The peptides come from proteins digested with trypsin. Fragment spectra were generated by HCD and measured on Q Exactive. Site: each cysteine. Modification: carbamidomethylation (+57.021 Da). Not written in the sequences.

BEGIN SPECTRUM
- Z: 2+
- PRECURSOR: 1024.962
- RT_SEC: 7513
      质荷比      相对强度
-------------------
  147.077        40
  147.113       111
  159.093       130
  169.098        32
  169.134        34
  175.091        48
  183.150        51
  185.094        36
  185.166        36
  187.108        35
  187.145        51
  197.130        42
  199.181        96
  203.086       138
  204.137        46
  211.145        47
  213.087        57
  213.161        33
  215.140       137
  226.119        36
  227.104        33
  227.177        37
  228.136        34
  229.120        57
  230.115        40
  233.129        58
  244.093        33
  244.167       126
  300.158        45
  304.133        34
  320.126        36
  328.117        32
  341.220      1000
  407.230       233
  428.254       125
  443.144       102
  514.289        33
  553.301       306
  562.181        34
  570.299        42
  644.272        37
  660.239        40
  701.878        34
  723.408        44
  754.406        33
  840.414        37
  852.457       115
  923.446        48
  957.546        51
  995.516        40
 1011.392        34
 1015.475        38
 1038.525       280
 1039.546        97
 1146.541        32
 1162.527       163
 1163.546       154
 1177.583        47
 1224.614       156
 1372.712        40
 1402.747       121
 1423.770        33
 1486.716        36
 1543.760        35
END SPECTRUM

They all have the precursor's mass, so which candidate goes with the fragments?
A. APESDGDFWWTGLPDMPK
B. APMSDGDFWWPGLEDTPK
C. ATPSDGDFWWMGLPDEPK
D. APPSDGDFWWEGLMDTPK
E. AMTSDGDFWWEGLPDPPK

E
Series b and y, matched ions: 3 for A, 3 for B, 2 for C, 3 for D and 12 for E.

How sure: very strong, 99%
Marked peaks:
147.113 → y1
159.093 → immonium W
175.091 → a2
183.150 → int(LP-CO)
185.094 → int(PD-CO)
203.086 → b2
211.145 → int(LP)
213.087 → int(PD)
244.167 → y2
300.158 → int(EGL)
304.133 → b3
320.126 → int(GDF)
341.220 → y3
553.301 → y5
660.239 → b7-H2O
723.408 → y7
852.457 → y8
1011.392 → b9
1038.525 → y9
1224.614 → y10
1486.716 → y12